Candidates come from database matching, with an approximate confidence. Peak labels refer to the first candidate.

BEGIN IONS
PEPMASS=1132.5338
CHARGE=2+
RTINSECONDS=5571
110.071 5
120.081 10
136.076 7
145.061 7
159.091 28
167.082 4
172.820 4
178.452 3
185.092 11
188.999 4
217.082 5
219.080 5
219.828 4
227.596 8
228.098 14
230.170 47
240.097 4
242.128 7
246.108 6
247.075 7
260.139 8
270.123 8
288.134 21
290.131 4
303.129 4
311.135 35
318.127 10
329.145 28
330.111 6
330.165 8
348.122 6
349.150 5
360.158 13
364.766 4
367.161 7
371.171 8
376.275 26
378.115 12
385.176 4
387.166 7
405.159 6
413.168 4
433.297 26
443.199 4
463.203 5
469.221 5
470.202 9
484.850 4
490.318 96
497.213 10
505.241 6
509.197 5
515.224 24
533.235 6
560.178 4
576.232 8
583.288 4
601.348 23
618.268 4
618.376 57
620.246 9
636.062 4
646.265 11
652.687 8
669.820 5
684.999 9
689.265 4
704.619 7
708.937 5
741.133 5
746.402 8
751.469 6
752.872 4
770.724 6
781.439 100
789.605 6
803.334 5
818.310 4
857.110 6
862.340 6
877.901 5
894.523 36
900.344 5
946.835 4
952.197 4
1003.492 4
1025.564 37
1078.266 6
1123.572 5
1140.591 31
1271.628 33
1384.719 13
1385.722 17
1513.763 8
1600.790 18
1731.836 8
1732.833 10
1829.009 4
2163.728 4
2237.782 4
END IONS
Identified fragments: y1 +K(+229.16) at 376.28, y2 +G at 433.30, y3 +G at 490.32, y4 +Q at 618.38, y5 +Y at 781.44, y6 +I at 894.52, y7 +M at 1025.56, y8 +D at 1140.59, y9 +M at 1271.63, y10 +I at 1384.72, y11 +E at 1513.76, y12 +S at 1600.79, y13 +M at 1731.84, b2 +SG at 145.06, b3 +T at 246.11, b5 +TW at 533.24, y4-NH3 at 601.35, y8-NH3 at 1123.57, b3-H2O at 228.10, b4-H2O at 329.15, b5-H2O at 515.22, b6-H2O at 646.27, b8-H2O at 862.34, a5 at 505.24, internal SE at 217.08, internal MS at 219.08, internal MD at 247.08, internal TW-CO at 260.14, internal TW-H2O at 270.12, internal TW at 288.13, internal WM-CO at 290.13, internal WM at 318.13, internal MSE-H2O at 330.11, internal SEI at 330.17, internal MSE at 348.12, internal YQG at 349.15, internal IMD at 360.16, internal MDM at 378.12, internal WMS at 405.16, immonium Y at 136.08, immonium W at 159.09, whole tag at 230.17, y10 M+1 at 1385.72, y13 M+1 at 1732.83
Ranking:
- SGTTWMSEIMDMIYQGGK(+229.16) | near certain
Molecular formula: C95[13C]4H155N22[15N]O31S3
Calculated monoisotopic mass: 2263.0526 Da
Mass error: +0.2 ppm
Backbone bonds with an ion: 15 of 17
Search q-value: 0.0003
Precursor neutral mass: 2263.053 Da
Order not fixed by the main ion series: S1-G2, T4-W5

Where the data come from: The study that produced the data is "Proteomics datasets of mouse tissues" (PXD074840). Organism(s): Mus musculus. Conditions of this sample: strain: C57BL/6N; sex: male and female mixed in TMT set. The proteins had been digested by trypsin. MS instrument: Orbitrap Exploris 240 | fragmentation: HCD.